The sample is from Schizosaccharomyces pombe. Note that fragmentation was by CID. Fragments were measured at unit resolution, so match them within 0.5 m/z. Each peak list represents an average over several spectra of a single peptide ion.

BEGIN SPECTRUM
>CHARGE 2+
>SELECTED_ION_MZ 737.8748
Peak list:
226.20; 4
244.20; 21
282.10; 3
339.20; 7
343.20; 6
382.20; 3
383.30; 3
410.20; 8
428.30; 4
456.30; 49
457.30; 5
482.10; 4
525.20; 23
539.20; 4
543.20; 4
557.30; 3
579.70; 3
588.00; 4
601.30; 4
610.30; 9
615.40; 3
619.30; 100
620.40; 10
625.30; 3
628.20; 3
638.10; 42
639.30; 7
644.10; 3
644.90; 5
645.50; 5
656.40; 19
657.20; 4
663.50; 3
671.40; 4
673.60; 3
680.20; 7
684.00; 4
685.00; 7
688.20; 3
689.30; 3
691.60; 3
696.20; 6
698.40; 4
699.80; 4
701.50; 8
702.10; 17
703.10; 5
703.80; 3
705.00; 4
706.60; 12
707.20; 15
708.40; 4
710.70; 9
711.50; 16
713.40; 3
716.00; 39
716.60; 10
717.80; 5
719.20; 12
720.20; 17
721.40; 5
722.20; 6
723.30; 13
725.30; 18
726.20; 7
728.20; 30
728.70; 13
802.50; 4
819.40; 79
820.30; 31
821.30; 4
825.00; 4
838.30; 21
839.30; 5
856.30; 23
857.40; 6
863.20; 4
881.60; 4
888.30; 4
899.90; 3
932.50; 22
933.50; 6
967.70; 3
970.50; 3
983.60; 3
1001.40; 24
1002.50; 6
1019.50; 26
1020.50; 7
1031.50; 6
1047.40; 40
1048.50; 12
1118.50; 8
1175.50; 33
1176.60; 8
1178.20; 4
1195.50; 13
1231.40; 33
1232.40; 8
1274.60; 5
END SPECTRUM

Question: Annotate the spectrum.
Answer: 226.20 = y2-18, 244.20 = y2, 282.10 = b3-18, 339.20 = b4-18, 410.20 = b5-18 or y7(2+), 428.30 = b5, 456.30 = y4, 457.30 = y4 iso1, 525.20 = b6-18, 543.20 = b6, 601.30 = y5-18, 619.30 = y5, 620.40 = y5 iso1, 638.10 = y12(2+), 656.40 = b7, 725.30 = b8-18, 726.20 = b8-18 iso1, 728.70 = p-18(2+), 819.40 = y7, 820.30 = y7 iso1, 838.30 = b9-18, 839.30 = b9-18 iso1, 856.30 = b9, 857.40 = b9 iso1, 932.50 = y8, 933.50 = y8 iso1, 1001.40 = b10-18, 1002.50 = b10-18 iso1, 1019.50 = b10, 1020.50 = b10 iso1, 1047.40 = y9, 1048.50 = y9 iso1, 1118.50 = y10, 1175.50 = y11, 1176.60 = y11 iso1, 1231.40 = b12, 1232.40 = b12 iso1, 1274.60 = y12

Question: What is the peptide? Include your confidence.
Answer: EAVGADISIYPDPK (prob. 0.99)

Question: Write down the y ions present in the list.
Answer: y2, y4, y5, y7, y8, y9, y10, y11 and y12.

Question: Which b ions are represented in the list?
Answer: b5, b6, b7, b9, b10 and b12.

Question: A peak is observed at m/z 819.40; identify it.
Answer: The signal at m/z 819.40 corresponds to y7, namely the last 7 residues (SIYPDPK), charge 1+.